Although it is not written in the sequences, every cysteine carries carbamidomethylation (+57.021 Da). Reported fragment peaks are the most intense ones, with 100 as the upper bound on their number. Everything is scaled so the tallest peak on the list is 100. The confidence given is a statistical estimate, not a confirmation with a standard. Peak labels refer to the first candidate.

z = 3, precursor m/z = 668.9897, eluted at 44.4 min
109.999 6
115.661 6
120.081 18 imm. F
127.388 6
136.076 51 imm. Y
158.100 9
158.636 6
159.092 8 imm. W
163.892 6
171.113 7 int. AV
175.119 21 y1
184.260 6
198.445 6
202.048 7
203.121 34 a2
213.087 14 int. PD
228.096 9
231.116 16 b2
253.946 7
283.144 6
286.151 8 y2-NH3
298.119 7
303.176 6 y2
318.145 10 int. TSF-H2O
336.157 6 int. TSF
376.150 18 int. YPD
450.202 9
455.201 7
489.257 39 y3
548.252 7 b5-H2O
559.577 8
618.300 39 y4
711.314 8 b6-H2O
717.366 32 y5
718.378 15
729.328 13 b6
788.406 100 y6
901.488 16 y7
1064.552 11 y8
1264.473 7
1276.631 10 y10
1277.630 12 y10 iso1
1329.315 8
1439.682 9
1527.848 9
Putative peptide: MVTSFYPDYIAVEWQR
Certainty: secure
Modifications: none
Calculated monoisotopic mass: 2003.9451 Da
Error: +1.1 ppm
Backbone bonds with an ion: 10 of 15
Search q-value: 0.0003
Peptide ends: one end was not made by the enzyme
Order not fixed by the main ion series: M1-V2, T3-Y6, P7-D8

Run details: Protease for the digest: trypsin. The instrument was Q Exactive.